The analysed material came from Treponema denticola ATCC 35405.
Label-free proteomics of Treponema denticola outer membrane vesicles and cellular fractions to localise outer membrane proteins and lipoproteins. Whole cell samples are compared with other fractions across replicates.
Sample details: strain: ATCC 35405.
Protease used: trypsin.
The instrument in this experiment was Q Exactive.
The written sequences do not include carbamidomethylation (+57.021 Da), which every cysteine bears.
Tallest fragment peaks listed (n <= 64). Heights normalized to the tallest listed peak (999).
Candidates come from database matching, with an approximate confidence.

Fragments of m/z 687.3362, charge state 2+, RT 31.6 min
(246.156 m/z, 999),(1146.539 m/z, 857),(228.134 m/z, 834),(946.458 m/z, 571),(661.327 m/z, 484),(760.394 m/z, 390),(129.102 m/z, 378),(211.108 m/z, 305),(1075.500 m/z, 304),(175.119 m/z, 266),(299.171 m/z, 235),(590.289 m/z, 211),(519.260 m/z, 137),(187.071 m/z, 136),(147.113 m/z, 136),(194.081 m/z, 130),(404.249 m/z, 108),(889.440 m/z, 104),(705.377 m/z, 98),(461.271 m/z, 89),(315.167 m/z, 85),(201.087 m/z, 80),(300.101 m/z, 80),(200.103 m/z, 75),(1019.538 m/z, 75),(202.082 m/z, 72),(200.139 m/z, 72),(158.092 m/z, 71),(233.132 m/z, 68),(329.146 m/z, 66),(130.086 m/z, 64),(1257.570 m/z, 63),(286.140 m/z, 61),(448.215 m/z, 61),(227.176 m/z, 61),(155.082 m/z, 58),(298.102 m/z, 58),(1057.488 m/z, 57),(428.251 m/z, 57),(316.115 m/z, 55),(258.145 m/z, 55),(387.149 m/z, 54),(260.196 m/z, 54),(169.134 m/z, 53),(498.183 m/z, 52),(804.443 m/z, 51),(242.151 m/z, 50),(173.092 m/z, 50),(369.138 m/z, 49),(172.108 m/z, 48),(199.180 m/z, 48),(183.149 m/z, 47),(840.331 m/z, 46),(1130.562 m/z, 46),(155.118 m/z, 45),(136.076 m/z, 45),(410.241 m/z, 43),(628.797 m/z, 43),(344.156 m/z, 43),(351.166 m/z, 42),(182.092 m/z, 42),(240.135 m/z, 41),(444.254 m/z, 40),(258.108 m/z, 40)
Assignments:
| m/z | ion |
|---|---|
| 175.119 | y1 |
| 246.156 | y2 |
| 448.215 | y4 |
| 590.289 | y6 |
| 661.327 | y7 |
| 760.394 | y8 |
| 889.440 | y9 |
| 946.458 | y10 |
| 1075.500 | y11 |
| 1146.539 | y12 |
| 228.134 | b2 |
| 299.171 | b3 |
| 158.092 | y1-NH3 |
| 344.156 | y3-NH3 |
| 1057.488 | y11-H2O |
| 1257.570 | y13-NH3 |
| 628.797 | y13-H2O 2+ |
| 211.108 | b2-NH3 |
| 200.139 | a2 |
| 172.108 | internal QA-CO |
| 173.092 | internal AE-CO |
| 187.071 | internal EG |
| 200.103 | internal QA |
| 201.087 | internal AE |
| 242.151 | internal VAA |
| 258.108 | internal AEG |
| 286.140 | internal GEV |
| 298.102 | internal EGE-H2O |
| 316.115 | internal EGE |
| 329.146 | internal QAE |
| 387.149 | internal AEGE |
Candidate sequences: {"VQAEGEVAAASDAR": "very high, 99%"}
Molecular formula: C55H92N18O23 | Calculated mass: 1372.6583 Da | Precursor mass error: -0.3 ppm | Cleavages seen: 10 of 13 | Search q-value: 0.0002 | Source protein: UPF0597 protein TDE_2144 (TDE_2144, Q73KS3) | Residues: 243-256 | Species: Treponema denticola | Neutral mass: 1372.658 Da | Order not shown by the fragments: V1-Q2, S11-D12
Apparently also in the isolation window: KVQSQVSVDSGLK, charge 2, m/z 687.88; its peaks: y1 147.113, y2 260.196, y4 404.249, y7 705.377, y8 804.443, y10 1019.538